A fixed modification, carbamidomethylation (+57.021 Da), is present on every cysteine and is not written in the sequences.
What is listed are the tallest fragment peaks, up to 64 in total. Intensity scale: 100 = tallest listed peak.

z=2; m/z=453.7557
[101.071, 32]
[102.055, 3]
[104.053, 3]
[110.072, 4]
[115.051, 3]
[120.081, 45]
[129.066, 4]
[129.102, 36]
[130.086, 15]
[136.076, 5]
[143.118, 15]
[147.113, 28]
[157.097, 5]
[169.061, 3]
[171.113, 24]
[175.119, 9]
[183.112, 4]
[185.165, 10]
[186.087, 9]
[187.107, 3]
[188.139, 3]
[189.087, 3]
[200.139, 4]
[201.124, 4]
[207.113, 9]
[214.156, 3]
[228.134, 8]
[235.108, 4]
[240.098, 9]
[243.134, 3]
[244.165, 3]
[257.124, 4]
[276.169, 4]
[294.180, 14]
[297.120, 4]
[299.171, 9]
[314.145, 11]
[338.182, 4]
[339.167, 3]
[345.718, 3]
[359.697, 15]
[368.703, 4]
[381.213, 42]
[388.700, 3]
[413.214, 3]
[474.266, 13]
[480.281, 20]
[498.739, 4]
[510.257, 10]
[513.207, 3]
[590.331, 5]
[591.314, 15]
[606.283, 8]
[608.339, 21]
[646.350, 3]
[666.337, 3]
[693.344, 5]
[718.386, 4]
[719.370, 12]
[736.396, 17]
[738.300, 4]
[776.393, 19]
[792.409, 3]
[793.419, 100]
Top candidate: LGQQVSFK
Estimated confidence: 0.99
Chemical formula: C41H67N11O12
Theoretical neutral mass: 905.4971 Da
Explained intensity: 79%
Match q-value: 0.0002
Protein: NAD(P)-binding domain-containing protein (AXG93_960s1210, A0A176VIE5)
Location: 538-545
Precursor neutral mass: 905.497 Da
Labelled peaks:
y7	793.419
immonium F	120.081
y3	381.213
y1-H2O	129.102
immonium Q	101.071
y1	147.113
b2	171.113
y5	608.339
y4	480.281
y7-NH3	776.393
y6	736.396
y6-H2O^2	359.697
y1-NH3	130.086
a2	143.118
y5-NH3	591.314
y2	294.180
y6-NH3	719.370
internal-GQQ	314.145
internal-GQ	186.087
b3	299.171
internal-SF-CO	207.113
internal-QV	228.134
y5-H2O	590.331
y6^2	368.703
y6-H2O	718.386
internal-QV-CO	200.139
internal-SF	235.108
internal-QQ	257.124
y2-H2O	276.169
internal-GQQV	413.214
internal-VS	187.107
y7-NH3^2	388.700

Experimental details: Sample species: Marchantia polymorpha. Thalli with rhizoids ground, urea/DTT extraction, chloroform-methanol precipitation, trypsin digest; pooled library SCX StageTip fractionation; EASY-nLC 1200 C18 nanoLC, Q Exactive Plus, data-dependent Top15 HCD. Sample conditions: run type: fraction series; material: thallus with rhizoids; pooled conditions: Tak-1, Tak-2, Mpfer-1, Mpmri-1; extract: strong cation exchange fractionation; fraction: SCX fraction 5. The digesting enzyme was trypsin. The mass spectrometer used was Q Exactive Plus, with HCD as the fragmentation method.